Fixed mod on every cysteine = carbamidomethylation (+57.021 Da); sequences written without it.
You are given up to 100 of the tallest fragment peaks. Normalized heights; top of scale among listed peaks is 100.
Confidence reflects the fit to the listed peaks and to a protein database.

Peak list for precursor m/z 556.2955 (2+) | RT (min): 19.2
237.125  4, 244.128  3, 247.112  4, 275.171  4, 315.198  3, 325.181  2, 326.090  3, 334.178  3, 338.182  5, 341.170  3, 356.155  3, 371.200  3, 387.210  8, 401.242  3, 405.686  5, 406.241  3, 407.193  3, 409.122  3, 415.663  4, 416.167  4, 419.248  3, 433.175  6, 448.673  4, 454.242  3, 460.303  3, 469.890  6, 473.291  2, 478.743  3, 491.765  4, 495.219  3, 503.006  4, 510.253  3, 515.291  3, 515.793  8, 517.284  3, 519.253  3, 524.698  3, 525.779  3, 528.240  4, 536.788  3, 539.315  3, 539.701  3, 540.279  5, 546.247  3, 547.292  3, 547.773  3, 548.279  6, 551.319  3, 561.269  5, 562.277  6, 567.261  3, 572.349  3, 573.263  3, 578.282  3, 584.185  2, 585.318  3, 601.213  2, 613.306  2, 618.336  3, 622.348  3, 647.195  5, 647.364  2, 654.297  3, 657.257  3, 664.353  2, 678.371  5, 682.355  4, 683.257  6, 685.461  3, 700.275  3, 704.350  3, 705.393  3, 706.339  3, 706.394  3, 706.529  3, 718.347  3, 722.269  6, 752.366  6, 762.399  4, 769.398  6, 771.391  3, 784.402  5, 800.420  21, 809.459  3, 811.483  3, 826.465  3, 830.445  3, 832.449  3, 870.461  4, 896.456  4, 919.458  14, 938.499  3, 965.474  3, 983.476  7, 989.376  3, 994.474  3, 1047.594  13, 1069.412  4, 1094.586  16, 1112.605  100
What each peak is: 275.171 [y3 +GAK] | 551.319 [y5 +LY] | 622.348 [y6 +A] | 769.398 [y7 +M(+15.99)] | 983.476 [y9 +DV] | 244.128 [b2 +KD] | 561.269 [b5 +VM(+15.99)A] | 965.474 [b9] | 705.393 [y7-CH4SO] | 752.366 [y7-NH3] | 830.445 [b8-CH4SO] | 315.198 [a3] | 547.292 [p-H2O(2+)] | 547.773 [p-NH3(2+)]
Interpretation: KDVM(+15.99)ALYGAK
Certainty: 90%
Modified residues: oxidation on M4; Calculated monoisotopic mass: 1110.5743 Da; Explained intensity: 11%; Source protein: Carboxypeptidase S1 (CCNA_03531, A0A0H3CDB9); Residues: 495-504; Protein's organism: Caulobacter vibrioides; Precursor neutral mass: 1110.576 Da

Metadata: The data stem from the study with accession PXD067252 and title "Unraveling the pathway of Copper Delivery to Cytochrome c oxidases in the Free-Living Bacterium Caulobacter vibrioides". Sample species: Caulobacter vibrioides NA1000. Sample details: strain: NA1000; material: whole cells. The digestion used trypsin. Spectrometer: timsTOF Pro.